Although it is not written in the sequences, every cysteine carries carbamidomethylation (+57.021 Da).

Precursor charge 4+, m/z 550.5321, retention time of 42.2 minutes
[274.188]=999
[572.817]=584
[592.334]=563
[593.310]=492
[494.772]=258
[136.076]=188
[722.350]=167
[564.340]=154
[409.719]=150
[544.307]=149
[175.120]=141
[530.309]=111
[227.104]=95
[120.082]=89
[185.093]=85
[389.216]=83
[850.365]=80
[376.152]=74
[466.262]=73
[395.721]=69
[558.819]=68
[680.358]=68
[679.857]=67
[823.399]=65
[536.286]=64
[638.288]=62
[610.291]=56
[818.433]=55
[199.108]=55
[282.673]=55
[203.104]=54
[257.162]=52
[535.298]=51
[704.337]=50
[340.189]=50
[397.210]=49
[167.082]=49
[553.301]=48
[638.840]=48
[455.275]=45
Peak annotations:
mz,ion
120.082,imm F
175.120,y1
185.093,int. TT-H2O
199.108,int. PE-CO
203.104,int. TT
227.104,int. PE
257.162,y2-NH3
274.188,y2
340.189,int. PEL
389.216,y3
397.210,int. PELG
409.719,b7^2+
455.275,b4
466.262,b8^2+
494.772,b9^2+
535.298,b10-H2O^2+
536.286,y4
544.307,b10^2+
553.301,int. PELGVG
564.340,a5
572.817,b11^2+
592.334,b5
593.310,y5
679.857,b13-H2O^2+
680.358,b13-H2O^2+ iso1
704.337,y6-H2O
722.350,y6
818.433,b7
823.399,y7
Ranking:
* GIRQHPELGVGMTTEGFDVR (99%)
Elemental formula: C94H151N29O30S
Theoretical neutral mass: 2198.0902 Da
Error: +4.1 ppm
Bonds covered: 14 of 19
Protein's organism: Homo sapiens
Observed mass: 2198.099 Da

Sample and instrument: Origin (species): Homo sapiens. Protease used: trypsin. MS2 fragmentation method: HCD.